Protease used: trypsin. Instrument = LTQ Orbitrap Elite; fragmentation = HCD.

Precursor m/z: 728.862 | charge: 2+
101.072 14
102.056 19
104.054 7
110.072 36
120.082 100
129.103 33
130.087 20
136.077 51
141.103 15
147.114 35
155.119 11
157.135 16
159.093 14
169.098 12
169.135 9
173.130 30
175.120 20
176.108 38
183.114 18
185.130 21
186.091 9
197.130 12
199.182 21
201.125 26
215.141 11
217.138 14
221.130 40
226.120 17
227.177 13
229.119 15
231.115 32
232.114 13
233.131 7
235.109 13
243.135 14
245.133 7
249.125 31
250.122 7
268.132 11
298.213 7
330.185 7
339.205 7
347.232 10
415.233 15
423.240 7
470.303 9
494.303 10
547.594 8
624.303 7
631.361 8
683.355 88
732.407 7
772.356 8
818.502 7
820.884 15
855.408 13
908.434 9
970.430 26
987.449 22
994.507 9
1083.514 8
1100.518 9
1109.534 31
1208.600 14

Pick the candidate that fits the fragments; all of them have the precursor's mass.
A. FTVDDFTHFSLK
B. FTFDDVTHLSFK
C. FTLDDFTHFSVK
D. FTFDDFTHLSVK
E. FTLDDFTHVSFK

FTVDDFTHFSLK, candidate A. Looking at matched b and y ions, we get 9 for A, 6 for B, 3 for C, 3 for D and 3 for E.

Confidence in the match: 0.99
Assigned peaks: 110.072 imm(H), 120.082 imm(F), 129.103 y1-H2O, 130.087 y1-NH3, 147.114 y1, 221.130 a2, 231.115 b2-H2O, 249.125 b2, 330.185 b3-H2O, 347.232 y3, 494.303 y4, 631.361 y5, 732.407 y6, 994.507 y8, 1109.534 y9, 1208.600 y10
Likely also present: APPLNSDYELIDGDPYFTR, charge 3, m/z 728.35; its peaks: 169.098 b2, 175.120 y1, 423.240 y3, 683.355 y5, 855.408 y7, 970.430 y8, 987.449 b9, 1083.514 y9